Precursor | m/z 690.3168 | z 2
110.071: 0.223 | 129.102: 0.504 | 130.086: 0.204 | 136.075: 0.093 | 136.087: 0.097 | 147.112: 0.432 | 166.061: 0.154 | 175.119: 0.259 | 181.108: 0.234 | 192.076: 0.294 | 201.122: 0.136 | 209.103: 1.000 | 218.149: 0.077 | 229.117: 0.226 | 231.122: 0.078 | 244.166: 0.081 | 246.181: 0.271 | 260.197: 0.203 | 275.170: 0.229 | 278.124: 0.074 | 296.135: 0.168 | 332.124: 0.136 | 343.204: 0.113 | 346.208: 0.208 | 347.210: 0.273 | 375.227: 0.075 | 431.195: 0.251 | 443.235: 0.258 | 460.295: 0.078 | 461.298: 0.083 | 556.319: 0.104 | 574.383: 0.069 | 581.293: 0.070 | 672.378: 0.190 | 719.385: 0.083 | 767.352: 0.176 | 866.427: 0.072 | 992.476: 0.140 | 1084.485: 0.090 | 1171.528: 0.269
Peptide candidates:
#1 AHSSMVGEGYDVK (prob. 99%)
Modified residues: none
Molecular formula: C58H90N16O21S
Calculated mass: 1378.6187 Da
Error: +0.2 ppm
Explained intensity: 50%
Backbone bonds with an ion: 7 of 12
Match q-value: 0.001
Precursor neutral mass: 1378.619 Da
Matched peaks: 209.103 [b2]; 129.102 [y1-H2O]; 147.112 [y1]; 246.181 [y2]; 1171.528 [y11]; 181.108 [a2]; 110.071 [imm(H)]; 130.086 [y1-NH3]; 767.352 [y7]; 296.135 [b3]; 136.075 [imm(Y)]; 1084.485 [y10]; 278.124 [b3-H2O]; 866.427 [y8]; 581.293 [y5]

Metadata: Origin (species): Prorocentrum donghaiense. Recorded for this sample: material: cells (field phytoplankton); setting: coastal sea, dinoflagellate bloom area; extract: tryptic peptides, high-pH reversed-phase fraction. Protease used: trypsin. The instrument in this experiment was Q Exactive HF; ions were fragmented by HCD.